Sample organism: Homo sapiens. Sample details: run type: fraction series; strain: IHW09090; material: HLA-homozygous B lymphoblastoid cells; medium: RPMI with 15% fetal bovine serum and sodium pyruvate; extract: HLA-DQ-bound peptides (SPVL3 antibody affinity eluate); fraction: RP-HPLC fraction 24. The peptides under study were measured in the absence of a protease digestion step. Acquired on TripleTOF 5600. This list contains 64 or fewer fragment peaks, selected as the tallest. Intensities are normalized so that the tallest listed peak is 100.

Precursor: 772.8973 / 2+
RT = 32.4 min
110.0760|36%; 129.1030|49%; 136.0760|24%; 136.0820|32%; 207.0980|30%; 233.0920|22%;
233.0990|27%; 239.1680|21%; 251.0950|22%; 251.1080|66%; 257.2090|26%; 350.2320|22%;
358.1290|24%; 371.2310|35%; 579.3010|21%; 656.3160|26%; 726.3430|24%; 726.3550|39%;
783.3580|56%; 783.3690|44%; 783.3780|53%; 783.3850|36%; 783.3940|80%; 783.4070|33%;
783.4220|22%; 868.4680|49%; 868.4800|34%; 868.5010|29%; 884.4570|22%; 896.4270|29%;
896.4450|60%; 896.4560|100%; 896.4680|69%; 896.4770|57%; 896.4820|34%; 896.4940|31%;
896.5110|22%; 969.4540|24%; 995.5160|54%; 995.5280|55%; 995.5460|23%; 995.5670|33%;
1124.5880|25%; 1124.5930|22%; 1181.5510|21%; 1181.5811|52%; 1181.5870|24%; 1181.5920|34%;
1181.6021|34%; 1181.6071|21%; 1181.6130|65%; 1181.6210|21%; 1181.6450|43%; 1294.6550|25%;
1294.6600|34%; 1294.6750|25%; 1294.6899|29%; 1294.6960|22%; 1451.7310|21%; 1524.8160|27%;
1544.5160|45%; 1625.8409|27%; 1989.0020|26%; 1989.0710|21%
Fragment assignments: b8 = 896.4680, y2 = 251.1080, b9 = 995.5280, b7 = 783.3780, a8 = 868.4680, b6 = 726.3550, b11 = 1181.5920, b12 = 1294.6750, y2-H2O = 233.0920
Candidate: VIHDNFGIVEGLMT
Confidence in the match: almost certain
Not ruled out: nothing close
Molecular formula: C69H109N17O21S
Calculated mass: 1543.7705 Da
Error: +6.2 ppm
From protein: Glyceraldehyde-3-phosphate dehydrogenase (GAPDH, P04406)
Taxon: Homo sapiens
Precursor neutral mass: 1543.780 Da
Order not fixed by the main ion series: V1-F6, E10-G11, M13-T14